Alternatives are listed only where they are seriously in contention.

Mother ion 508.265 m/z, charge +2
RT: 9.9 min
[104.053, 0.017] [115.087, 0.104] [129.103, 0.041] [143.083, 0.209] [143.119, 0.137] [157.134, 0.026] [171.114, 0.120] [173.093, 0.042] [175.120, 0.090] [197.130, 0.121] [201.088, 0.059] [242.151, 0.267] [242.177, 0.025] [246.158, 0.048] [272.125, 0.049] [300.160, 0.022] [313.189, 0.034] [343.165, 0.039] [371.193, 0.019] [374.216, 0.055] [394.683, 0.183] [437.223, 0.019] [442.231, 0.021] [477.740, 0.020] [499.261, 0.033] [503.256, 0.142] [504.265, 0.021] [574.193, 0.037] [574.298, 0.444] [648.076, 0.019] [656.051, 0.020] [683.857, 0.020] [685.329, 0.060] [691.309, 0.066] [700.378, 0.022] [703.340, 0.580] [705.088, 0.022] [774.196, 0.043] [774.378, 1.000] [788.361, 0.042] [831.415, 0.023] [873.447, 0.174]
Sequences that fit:
* AAVAEAEQAR | 99%
Mods: none
Elemental formula: C41H70N14O16
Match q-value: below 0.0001
Observed mass: 1014.515 Da
Fragment ions:
115.087 a2
143.083 b2
143.119 internal-AV-CO
171.114 internal-AV
173.093 internal-AE-CO
175.120 y1
201.088 internal-AE
242.151 b3
246.158 y2
272.125 internal-AEA
313.189 b4
343.165 y6-H2O(2+)
371.193 internal-AVAE
374.216 y3
437.223 y8(2+)
442.231 b5
499.261 p-H2O(2+)
503.256 y4
574.298 y5
685.329 y6-H2O
703.340 y6
774.378 y7
873.447 y8

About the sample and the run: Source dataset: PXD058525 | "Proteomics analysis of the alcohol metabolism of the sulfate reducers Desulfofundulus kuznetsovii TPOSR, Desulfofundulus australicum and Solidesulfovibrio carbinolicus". Conditions of this sample: material: cells; genotype: wild type; treatment: electron donor: methanol; dose: 20 mM; medium: sulfate basal medium with cobalt and vitamin B12; time: mid-exponential phase. Enzymatic digestion was performed using trypsin. Measured on Orbitrap Exploris 480 (HCD).